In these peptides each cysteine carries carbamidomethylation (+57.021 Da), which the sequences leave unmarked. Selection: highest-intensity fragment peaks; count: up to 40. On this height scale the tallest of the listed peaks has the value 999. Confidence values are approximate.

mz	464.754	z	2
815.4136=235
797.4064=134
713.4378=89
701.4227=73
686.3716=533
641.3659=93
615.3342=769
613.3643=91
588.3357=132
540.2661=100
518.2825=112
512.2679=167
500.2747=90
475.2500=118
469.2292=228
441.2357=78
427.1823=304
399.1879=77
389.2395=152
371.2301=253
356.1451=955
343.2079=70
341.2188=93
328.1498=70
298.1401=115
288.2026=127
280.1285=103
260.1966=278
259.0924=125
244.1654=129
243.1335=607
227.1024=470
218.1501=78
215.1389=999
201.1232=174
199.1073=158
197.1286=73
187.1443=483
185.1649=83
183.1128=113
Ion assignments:
m/z 199.1073: int. PE-CO
m/z 215.1389: a2
m/z 227.1024: int. PE
m/z 243.1335: b2
m/z 259.0924: int. EE
m/z 260.1966: y2
m/z 280.1285: int. EAP-H2O
m/z 298.1401: int. EAP
m/z 356.1451: int. PEE
m/z 371.2301: y3-H2O
m/z 389.2395: y3
m/z 427.1823: int. EAPE
m/z 469.2292: int. PEEL
m/z 500.2747: y4-H2O
m/z 512.2679: a5
m/z 518.2825: y4
m/z 540.2661: b5
m/z 615.3342: y5
m/z 686.3716: y6
m/z 797.4064: y7-H2O
m/z 815.4136: y7
Assignment: IEAPEELK
Confidence in the match: 0.99
Close rivals: none close
Modifications: none
Explained intensity: 75%
Backbone bonds with an ion: 6 of 7
Protein: Dynein heavy chain (LMXM_13_1650, E9API9)
Location: 72-79
Species: Leishmania mexicana
Neutral mass: 927.493 Da

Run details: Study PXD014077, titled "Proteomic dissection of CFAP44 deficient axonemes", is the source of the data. Organism of origin: Leishmania mexicana MHOM/GT/2001/U1103. Digestion was done with trypsin. Peptides were fragmented with HCD and the spectra were recorded on Q Exactive.